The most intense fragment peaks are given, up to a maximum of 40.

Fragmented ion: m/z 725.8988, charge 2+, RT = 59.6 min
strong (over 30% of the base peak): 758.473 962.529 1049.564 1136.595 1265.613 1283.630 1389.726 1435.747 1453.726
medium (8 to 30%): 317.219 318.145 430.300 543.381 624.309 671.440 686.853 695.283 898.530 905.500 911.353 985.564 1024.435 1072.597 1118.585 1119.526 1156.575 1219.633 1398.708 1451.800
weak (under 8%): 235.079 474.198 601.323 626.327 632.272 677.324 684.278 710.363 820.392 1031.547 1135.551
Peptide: no reliable match
Measured neutral mass: 1449.783 Da

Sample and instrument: Biological source: Homo sapiens. Proteins were cut into peptides with trypsin. Mass spectrometer used: timsTOF Pro 2.